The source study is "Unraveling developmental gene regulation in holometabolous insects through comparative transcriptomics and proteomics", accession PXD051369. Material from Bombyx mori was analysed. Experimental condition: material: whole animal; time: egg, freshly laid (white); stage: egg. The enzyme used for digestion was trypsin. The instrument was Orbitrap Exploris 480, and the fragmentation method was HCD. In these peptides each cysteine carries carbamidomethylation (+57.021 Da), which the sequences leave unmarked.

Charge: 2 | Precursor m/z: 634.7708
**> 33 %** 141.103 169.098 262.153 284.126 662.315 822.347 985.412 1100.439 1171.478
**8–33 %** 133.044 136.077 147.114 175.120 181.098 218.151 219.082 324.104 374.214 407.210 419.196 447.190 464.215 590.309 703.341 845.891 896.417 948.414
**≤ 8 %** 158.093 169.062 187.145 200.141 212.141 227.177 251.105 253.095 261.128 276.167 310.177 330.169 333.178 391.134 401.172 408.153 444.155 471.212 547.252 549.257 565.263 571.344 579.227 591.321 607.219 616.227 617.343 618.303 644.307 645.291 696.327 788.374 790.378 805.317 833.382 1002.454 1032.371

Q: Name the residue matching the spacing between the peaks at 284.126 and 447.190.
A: That is a gap of 163.064, so it matches tyrosine (Y) (residue mass 163.063).

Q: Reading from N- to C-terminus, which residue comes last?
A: R, that is, arginine.

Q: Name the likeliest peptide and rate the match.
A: PADYCPTSDSR [near certain, 99%]

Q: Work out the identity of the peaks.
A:
- 133.044: immonium C(cam)
- 136.077: immonium Y
- 141.103: a2
- 158.093: y1-NH3
- 169.098: b2
- 175.120: y1
- 262.153: y2
- 284.126: b3
- 324.104: int(YC)
- 401.172: int(PTSD)
- 419.196: a4
- 447.190: b4
- 464.215: y4
- 547.252: y5-H2O
- 565.263: y5
- 579.227: a5
- 607.219: b5
- 644.307: y6-H2O
- 645.291: y6-NH3
- 662.315: y6
- 805.317: b7
- 822.347: y7
- 985.412: y8
- 1100.439: y9
- 1171.478: y10

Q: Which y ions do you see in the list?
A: y1, y2, y4, y5, y6, y7, y8, y9 and y10.